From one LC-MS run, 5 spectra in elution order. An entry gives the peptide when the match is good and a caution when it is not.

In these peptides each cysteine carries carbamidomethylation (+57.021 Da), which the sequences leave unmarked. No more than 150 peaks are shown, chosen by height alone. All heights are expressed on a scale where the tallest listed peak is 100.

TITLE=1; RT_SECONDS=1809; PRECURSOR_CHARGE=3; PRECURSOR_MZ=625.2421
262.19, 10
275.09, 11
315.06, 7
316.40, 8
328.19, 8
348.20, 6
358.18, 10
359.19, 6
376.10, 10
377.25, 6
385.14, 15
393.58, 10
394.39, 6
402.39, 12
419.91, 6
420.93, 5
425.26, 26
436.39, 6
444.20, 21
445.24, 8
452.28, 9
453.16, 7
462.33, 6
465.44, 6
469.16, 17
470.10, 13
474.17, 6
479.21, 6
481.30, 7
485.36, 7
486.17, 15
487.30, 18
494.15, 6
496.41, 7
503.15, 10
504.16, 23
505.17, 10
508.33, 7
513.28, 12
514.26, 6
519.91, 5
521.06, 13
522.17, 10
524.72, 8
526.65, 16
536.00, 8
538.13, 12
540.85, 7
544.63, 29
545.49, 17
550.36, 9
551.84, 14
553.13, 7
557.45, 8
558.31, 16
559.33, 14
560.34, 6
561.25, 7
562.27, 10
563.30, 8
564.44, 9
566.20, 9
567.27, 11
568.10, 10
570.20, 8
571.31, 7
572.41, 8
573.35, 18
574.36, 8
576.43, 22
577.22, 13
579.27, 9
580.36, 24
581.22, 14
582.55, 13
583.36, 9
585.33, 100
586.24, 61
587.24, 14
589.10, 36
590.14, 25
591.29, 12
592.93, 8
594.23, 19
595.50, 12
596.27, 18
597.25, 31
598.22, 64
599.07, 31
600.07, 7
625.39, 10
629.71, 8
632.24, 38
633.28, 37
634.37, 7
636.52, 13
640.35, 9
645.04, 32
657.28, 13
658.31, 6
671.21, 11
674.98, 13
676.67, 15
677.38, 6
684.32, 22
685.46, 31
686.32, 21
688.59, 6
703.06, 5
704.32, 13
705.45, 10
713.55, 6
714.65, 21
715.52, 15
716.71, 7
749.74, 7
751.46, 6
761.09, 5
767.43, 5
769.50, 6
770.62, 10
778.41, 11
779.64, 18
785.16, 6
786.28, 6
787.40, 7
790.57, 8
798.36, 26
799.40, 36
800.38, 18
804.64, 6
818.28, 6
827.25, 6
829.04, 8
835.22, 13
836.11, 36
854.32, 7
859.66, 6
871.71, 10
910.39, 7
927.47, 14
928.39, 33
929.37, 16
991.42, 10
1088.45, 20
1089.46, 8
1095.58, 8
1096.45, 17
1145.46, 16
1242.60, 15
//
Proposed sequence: CNTQQPGCEN(+0.98)VCYDK
Assignment confidence: 98%
Lower-ranked matches: none found
Chemical formula: C73H112N22O30S3
Precursor mass error: -1.7 ppm
Peak identities:
585.33	y4
632.24	b5
799.40	y6
928.39	y7
645.04	b11^2+
425.26	y3
504.16	b4
684.32	y5
1088.45	y8
573.35	y9^2+
929.37	y7 13C
1145.46	y9
1242.60	y10
486.17	b4-H2O
567.27	y4-H2O
275.09	b2
262.19	y2
376.10	b3
505.17	b4 13C
358.18	b3-H2O
1089.46	y8 13C
348.20	a3
786.28	b7

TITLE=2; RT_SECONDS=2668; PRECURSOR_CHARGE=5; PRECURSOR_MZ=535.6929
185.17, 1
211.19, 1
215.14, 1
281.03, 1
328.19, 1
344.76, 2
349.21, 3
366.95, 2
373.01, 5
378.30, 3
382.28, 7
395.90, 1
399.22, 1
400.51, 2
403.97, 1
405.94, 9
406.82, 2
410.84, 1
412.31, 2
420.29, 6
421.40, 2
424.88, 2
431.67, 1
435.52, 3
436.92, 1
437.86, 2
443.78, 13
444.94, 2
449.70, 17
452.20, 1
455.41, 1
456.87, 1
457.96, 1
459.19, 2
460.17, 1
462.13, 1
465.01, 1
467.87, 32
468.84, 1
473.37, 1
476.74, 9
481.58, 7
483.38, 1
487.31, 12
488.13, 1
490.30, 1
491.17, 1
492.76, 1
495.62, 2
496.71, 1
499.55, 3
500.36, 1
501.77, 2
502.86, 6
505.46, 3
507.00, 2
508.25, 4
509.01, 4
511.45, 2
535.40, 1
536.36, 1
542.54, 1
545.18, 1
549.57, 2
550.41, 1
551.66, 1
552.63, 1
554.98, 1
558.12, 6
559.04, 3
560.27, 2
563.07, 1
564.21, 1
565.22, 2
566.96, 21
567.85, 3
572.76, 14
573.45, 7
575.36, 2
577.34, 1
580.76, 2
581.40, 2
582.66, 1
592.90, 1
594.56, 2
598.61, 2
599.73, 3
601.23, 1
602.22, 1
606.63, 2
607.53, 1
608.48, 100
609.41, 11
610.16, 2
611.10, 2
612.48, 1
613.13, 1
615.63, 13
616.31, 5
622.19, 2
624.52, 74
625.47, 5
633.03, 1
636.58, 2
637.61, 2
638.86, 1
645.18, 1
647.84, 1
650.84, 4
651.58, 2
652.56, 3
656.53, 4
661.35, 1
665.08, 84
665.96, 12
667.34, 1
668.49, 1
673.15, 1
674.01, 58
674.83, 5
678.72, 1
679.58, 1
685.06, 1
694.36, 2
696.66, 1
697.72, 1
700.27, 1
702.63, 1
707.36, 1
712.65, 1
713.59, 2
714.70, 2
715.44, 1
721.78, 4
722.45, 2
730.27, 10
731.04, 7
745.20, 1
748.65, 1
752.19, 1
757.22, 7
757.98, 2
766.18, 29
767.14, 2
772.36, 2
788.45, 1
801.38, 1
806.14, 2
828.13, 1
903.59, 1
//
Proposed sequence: KVAAGHELQPLAIVDQRPSSR(+0.98)ASSR
Assignment confidence: 35%
Lower-ranked matches: KVAAGHELQPLAIVDQ(+0.98)RPSSRASSR - 30%; KVAAGHELQPLAIVDQR(+0.98)PSSRASSR - 20%
Peak identities for the leading candidate:
608.48	b12^2+
665.08	b13^2+
624.52	y11^2+
674.01	y12^2+
467.87	b9^2+
766.18	y14^2+
566.96	y10^2+
449.70	y12^3+
572.76	b11^2+
443.78	b13^3+ or y12-H2O^3+
487.31	y13^3+
730.27	y13^2+
405.94	b12^3+
476.74	b14^3+
420.29	y4
349.21	y3
421.40	y4 13C

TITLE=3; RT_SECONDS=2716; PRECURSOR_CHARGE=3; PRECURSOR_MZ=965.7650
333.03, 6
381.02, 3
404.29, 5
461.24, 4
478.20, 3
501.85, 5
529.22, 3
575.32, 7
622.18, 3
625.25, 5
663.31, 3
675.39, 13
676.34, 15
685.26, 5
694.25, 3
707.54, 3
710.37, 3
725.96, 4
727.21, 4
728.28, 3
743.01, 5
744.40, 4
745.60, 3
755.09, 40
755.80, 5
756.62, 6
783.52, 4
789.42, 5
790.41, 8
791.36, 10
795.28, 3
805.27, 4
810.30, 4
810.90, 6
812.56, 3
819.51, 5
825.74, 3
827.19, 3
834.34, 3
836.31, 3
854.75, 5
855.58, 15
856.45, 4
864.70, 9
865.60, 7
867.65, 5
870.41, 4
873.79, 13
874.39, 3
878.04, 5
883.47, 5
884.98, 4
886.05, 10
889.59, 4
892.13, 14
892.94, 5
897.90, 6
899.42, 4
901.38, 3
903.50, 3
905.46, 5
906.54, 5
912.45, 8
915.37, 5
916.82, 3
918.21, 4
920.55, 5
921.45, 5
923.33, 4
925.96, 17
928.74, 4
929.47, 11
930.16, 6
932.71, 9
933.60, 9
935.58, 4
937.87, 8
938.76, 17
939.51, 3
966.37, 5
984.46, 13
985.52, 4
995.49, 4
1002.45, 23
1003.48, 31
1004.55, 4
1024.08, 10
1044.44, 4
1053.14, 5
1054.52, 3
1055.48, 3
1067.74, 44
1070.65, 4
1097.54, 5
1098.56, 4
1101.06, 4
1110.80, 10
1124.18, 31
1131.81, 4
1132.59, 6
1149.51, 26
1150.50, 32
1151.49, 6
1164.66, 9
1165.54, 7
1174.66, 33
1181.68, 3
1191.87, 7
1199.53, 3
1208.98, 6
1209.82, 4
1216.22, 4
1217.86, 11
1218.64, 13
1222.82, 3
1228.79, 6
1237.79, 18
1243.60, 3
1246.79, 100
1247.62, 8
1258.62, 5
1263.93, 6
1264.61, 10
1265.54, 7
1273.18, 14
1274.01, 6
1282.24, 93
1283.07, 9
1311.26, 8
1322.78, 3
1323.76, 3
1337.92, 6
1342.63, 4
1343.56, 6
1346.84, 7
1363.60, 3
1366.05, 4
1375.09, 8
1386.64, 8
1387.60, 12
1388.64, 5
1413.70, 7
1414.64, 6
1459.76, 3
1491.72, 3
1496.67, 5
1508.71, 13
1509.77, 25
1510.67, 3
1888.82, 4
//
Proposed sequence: M(+15.99)GQAGSTISNSHAQ(+0.98)PFDFPDDSQNAKK
Assignment confidence: 80%
Lower-ranked matches: M(+15.99)GQAGSTISN(+0.98)SHAQPFDFPDDSQNAKK - 15%
Peak identities for the leading candidate:
1246.79	y23^2+
1282.24	y24^2+
1067.74	y19^2+
755.09	y13^2+
1174.66	y21^2+
1124.18	y20^2+
1149.51	y10
1002.45	y9
1237.79	y23-H2O^2+
1273.18	y24-H2O^2+
675.39	y6
873.79	b17^2+
1508.71	y13
984.46	y9-H2O
1387.60	b14
1264.61	y11
1110.80	b21^2+
1024.08	y18^2+
1311.26	b25^2+
790.41	y7
1265.54	y11 13C
333.03	b3
1388.64	b14 13C
1258.62	b13
819.51	y14^2+
905.46	y8
404.29	b4
461.24	b5

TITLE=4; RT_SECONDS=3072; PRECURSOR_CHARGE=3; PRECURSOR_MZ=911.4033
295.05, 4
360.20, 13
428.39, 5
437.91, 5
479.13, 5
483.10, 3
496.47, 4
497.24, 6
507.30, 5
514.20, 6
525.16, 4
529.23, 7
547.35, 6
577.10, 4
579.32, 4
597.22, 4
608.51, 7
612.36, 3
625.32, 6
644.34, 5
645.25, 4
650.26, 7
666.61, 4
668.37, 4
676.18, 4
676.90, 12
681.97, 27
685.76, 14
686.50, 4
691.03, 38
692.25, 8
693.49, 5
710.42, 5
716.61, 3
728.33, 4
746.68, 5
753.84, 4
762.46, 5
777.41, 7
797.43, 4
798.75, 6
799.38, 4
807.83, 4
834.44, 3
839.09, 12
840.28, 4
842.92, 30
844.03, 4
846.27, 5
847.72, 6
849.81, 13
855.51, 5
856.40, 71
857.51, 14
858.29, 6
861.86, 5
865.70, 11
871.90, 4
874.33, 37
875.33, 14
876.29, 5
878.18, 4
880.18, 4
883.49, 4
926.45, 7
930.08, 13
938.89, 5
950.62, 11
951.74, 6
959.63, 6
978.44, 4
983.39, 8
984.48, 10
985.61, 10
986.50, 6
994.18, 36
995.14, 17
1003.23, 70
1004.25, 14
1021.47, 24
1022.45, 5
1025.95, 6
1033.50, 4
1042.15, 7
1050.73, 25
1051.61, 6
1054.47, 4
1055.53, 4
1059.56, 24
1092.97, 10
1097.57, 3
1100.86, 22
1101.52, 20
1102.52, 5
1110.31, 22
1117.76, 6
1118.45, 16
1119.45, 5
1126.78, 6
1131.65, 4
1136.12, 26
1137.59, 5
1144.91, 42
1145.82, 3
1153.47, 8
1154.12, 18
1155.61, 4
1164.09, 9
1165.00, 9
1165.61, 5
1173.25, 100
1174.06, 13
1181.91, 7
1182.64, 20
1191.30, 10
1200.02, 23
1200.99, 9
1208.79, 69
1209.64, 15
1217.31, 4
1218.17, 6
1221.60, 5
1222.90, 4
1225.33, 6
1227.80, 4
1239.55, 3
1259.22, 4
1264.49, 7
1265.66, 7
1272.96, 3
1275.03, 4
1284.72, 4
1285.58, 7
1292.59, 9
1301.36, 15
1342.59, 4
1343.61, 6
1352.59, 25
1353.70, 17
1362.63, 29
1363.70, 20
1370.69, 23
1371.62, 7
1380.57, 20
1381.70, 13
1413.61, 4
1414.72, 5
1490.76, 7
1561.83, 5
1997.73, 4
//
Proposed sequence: no reliable match

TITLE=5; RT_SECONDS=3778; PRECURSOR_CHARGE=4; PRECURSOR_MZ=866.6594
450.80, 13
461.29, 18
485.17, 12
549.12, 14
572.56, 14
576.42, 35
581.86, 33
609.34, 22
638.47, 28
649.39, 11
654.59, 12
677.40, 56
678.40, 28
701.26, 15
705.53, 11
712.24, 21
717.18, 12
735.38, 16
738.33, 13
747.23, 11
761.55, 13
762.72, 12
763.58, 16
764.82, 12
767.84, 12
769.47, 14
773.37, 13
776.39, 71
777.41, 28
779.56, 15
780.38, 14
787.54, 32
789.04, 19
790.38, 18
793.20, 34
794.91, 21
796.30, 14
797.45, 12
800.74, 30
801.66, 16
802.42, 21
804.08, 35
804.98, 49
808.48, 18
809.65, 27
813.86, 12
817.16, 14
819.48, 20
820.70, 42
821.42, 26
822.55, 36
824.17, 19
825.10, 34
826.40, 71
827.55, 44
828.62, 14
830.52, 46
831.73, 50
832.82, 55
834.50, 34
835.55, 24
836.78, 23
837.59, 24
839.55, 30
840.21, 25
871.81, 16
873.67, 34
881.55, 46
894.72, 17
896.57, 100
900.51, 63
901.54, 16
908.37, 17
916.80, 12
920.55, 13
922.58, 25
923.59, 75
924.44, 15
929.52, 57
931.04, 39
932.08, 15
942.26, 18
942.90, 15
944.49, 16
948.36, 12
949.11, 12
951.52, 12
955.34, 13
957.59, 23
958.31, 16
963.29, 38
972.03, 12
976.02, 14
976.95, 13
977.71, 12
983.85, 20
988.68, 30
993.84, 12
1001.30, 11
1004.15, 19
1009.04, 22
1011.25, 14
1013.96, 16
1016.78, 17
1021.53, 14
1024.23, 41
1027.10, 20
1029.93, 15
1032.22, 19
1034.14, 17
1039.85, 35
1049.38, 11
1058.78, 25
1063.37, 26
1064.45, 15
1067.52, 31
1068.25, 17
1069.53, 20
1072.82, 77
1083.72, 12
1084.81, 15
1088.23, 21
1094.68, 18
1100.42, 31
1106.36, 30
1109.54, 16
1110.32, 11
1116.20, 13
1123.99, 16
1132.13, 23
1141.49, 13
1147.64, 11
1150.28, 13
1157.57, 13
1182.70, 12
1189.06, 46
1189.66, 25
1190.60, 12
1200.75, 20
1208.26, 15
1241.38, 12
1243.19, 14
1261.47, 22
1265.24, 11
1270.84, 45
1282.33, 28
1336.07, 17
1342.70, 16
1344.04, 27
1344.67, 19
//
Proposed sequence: HHIHYVIPYDGDQSVVDASENYFVTDNVTK selected as M+1
Assignment confidence: 85%
Lower-ranked matches: none found
Chemical formula: C155H224N40O51
Peak identities:
896.57	b23^3+
1072.82	b28^3+
923.59	y8
776.39	y7
900.51	b7
677.40	y6
881.55	b15^2+
1189.06	b21^2+
1270.84	b22^2+
1024.23	b18^2+
931.04	b16^2+
963.29	b25^3+
576.42	y5
1039.85	b27^3+
793.20	b21^3+
787.54	b6
1067.52	b19^2+
988.68	b17^2+
1106.36	b29^3+
678.40	y6 13C
1282.33	y23^2+
777.41	y7 13C
1132.13	b20^2+
1200.75	y10
1094.68	y20^2+
461.29	y4
944.49	y17^2+
901.54	b7 13C
924.44	y8 13C

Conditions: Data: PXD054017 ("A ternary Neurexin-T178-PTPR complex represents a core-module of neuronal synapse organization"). Organisms in this study: Mus musculus and Rattus norvegicus. Recorded for this sample: material: brain membrane fraction; treatment: affinity purification with anti-NXPH3; method: Orbitrap Elite, CID top10. Proteolysis: trypsin. Note that fragmentation was by CID. Fragment m/z values are accurate only to about 0.5.